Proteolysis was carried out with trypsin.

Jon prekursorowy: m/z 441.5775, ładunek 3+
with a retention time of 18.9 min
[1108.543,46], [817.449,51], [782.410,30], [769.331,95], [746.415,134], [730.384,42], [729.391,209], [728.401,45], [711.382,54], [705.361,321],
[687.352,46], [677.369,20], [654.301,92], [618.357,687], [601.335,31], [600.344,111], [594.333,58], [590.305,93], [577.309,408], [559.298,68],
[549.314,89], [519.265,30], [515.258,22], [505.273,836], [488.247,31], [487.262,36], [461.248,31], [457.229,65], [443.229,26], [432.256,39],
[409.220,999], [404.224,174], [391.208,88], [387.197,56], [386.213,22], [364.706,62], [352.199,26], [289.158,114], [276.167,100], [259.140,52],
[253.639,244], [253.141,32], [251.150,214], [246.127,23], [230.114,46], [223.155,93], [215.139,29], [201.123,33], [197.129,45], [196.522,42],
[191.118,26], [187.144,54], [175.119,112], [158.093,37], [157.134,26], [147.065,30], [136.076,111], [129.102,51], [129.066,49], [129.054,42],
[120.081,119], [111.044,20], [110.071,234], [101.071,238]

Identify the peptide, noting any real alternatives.
HLTGPAQLTQTR
Match confidence: high, 99%

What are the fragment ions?
175.12 (y1); 276.17 (y2); 404.22 (y3); 505.27 (y4); 253.14 (y4++); 618.36 (y5); 746.42 (y6); 817.45 (y7); 251.15 (b2); 352.20 (b3); 409.22 (b4); 253.64 (b5++); 577.31 (b6); 289.16 (b6++); 705.36 (b7); 158.09 (y1-NH3); 259.14 (y2-NH3); 386.21 (y3-H2O); 387.20 (y3-NH3); 487.26 (y4-H2O); 488.25 (y4-NH3); 600.34 (y5-H2O); 601.34 (y5-NH3); 728.40 (y6-H2O); 729.39 (y6-NH3); 364.71 (y6-H2O++); 391.21 (b4-H2O); 559.30 (b6-H2O); 687.35 (b7-H2O); 223.16 (a2); 549.31 (a6); 677.37 (a7); 187.14 (int. LT-CO); 197.13 (int. LT-H2O); 215.14 (int. LT); 230.11 (int. TQ); 101.07 (Q immonium); 110.07 (H immonium)